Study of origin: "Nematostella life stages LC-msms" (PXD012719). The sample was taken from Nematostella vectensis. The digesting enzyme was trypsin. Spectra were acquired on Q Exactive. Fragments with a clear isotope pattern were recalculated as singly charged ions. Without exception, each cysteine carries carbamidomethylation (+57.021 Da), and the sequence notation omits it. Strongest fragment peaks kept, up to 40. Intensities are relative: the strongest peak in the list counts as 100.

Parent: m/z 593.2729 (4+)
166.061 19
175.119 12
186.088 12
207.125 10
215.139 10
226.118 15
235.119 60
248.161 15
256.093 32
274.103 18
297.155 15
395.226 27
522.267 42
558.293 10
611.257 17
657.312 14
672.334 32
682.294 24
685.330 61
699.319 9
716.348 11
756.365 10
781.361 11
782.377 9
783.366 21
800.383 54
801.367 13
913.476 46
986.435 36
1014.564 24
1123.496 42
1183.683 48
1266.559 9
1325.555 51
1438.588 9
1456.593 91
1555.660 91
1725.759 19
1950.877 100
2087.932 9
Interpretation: NAPHPQAVVMSDHWDYPYSR
Confidence: secure
Modified residues: none; Monoisotopic mass: 2369.0647 Da; Error: -1.0 ppm; Intensity explained: 62%; Cleavages seen: 13 of 19; Protein match: glycine dehydrogenase (aminomethyl-transferring) (NEMVEDRAFT_v1g173380, A7SR35); Protein's organism: Nematostella vectensis; Neutral mass: 2369.062 Da; Order not fixed by the main ion series: N1-A2, P5-Q6, S11-D12, W14-D15, P17-S19
Ion assignments:
166.061 19 none
175.119 12 y1
186.088 12 b2
207.125 10 internal PH-CO
215.139 10 none
226.118 15 internal PQ
235.119 60 internal PH
248.161 15 none
256.093 32 none
274.103 18 none
297.155 15 internal PQA
395.226 27 none
522.267 42 y4
558.293 10 none
611.257 17 y9-NH3 2+
657.312 14 none
672.334 32 none
682.294 24 none
685.330 61 y5
699.319 9 b7-NH3
716.348 11 b7
756.365 10 none
781.361 11 none
782.377 9 none
783.366 21 none
800.383 54 none
801.367 13 none
913.476 46 none
986.435 36 y7
1014.564 24 none
1123.496 42 y8
1183.683 48 none
1266.559 9 none
1325.555 51 y10
1438.588 9 y11-H2O
1456.593 91 y11
1555.660 91 y12
1725.759 19 y14
1950.877 100 y16
2087.932 9 y17